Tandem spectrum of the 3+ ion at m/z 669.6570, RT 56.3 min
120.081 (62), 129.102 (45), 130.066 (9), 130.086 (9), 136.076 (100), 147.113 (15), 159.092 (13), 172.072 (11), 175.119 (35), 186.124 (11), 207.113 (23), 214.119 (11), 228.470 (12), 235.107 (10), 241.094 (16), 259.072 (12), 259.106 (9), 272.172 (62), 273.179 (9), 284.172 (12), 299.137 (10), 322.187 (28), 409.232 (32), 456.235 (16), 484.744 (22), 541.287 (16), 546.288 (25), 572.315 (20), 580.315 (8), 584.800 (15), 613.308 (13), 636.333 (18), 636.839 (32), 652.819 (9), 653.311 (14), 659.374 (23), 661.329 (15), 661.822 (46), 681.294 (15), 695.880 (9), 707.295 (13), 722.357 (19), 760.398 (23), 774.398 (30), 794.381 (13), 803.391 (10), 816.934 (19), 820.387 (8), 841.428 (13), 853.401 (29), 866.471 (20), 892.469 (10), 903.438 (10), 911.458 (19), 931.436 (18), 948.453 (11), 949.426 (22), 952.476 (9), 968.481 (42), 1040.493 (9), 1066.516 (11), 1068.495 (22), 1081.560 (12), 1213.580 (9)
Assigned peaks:
147.113: y1 +K
284.172: y2 +H
722.357: y6
853.401: y7 +M
952.476: y8 +V
1066.516: y9 +N
1213.580: y10 +F
235.107: b2 +YA
794.381: b7
129.102: y1-H2O
130.086: y1-NH3
207.113: a2
120.081: immonium F
136.076: immonium Y
Candidates, best first:
1. YAQNVAFFNVMTEAHHK (0.99)
Molecular formula: C91H131N25O25S; Calculated mass: 2005.9469 Da; Matched intensity: 29%; Protein match: Zinc finger protein 32 (ZNF32, P17041); Precursor neutral mass: 2005.949 Da; Order not shown by the fragments: Y1-A2, Q3-F7, T12-H15

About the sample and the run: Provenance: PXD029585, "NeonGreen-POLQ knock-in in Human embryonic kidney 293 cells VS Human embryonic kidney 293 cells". The sample was obtained from Homo sapiens. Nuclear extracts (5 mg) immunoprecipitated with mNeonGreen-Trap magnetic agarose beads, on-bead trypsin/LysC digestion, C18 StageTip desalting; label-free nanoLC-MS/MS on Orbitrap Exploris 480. Recorded for this sample: strain: HEK-293T; material: nuclear extract; extract: mNeonGreen-Trap immunoprecipitation. Digestion enzyme: trypsin. Peptides were fragmented with HCD and the spectra were recorded on Orbitrap Exploris 480.